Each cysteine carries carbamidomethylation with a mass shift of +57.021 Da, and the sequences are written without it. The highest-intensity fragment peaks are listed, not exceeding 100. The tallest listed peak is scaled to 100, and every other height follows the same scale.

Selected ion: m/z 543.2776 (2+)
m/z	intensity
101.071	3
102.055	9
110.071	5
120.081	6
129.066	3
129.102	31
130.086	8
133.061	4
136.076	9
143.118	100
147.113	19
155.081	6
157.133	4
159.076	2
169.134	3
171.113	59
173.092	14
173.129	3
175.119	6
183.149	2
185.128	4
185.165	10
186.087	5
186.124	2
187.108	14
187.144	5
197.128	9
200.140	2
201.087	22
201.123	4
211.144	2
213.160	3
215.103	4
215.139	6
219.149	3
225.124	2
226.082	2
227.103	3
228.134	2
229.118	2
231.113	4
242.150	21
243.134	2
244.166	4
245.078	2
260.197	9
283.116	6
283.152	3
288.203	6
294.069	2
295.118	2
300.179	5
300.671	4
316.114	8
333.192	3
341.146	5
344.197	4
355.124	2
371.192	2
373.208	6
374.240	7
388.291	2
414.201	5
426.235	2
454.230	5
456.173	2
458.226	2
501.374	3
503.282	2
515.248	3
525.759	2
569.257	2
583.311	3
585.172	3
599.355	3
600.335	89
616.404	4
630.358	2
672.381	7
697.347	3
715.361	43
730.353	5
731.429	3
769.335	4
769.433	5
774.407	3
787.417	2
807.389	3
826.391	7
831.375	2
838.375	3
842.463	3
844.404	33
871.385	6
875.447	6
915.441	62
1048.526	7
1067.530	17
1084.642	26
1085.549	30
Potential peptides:
1. [Gln->pyro-Glu]-QNEDDLKLK | 0.90
Theoretical neutral mass: 1084.5401 Da | Precursor mass error: +0.5 ppm | Explained intensity: 14% | Bond coverage: 7 of 8 | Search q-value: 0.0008 | Precursor neutral mass: 1084.541 Da | Residues whose order the peaks leave open: Q1-N2
What each peak is:
y1 +K: 147.11
y2 +L: 260.20
y3 +K: 388.29
y4 +L: 501.37
y5 +D: 616.40
y6 +D: 731.43
b2 +[Gln->pyro-Glu]-QN: 226.08
b3 +E: 355.12
b5 +DD: 585.17
y1-H2O: 129.10
y1-NH3: 130.09
y7-H2O: 842.46
precursor: 1085.55
imm(Q): 101.07
imm(E): 102.06

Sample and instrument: The specimen is from Nicotiana benthamiana. The study isolates plant Cajal bodies from Nicotiana benthamiana leaves by fluorescence-activated nuclei and particle sorting of coilin-GFP-labelled particles and profiles them by label-free proteomics against nuclear input and negative-control samples. TurboID proximity labelling with Cajal body proteins as baits, against free TurboID, complements the isolated proteome. The deposited runs are search-engine peak list partitions, each pooling spectra from all samples of one experiment. Digestion protease: trypsin. Fragments with a clear isotope pattern were recalculated as singly charged ions.